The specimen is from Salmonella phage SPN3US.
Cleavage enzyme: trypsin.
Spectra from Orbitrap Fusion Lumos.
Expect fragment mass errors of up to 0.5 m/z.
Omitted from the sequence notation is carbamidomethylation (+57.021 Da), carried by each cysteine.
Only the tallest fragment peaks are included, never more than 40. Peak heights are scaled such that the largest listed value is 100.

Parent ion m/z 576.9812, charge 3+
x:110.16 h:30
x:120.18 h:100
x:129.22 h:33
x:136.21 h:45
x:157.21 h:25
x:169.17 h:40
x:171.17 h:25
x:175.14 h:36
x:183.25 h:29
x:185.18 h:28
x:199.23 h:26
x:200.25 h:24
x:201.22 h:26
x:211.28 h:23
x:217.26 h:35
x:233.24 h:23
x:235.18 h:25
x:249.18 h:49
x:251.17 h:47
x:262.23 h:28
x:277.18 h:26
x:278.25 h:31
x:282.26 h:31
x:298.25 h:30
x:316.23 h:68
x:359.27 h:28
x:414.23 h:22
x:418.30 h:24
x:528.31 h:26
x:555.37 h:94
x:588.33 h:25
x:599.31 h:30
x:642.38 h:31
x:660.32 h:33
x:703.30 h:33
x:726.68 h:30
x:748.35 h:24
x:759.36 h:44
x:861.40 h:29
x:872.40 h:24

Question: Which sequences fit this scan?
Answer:
1. SPLMVAVSSGGTSPVLAR: confident

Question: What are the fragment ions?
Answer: 175.14 y(1)+; 359.27 y(3)+; 555.37 y(5)+; 278.25 y(5)++; 642.38 y(6)+; 185.18 b(2)+; 298.25 b(3)+; 528.31 b(5)+; 599.31 b(6)+; 872.40 b(9)+; 157.21 a(2)+ or y(1)-H2O+

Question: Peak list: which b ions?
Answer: b2, b3, b5, b6 and b9.

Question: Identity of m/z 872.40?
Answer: You are looking at b(9)+ at m/z 872.40, which corresponds to the first 9 residues (SPLMVAVSS), charge 1+.

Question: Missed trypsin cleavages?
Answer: None were missed.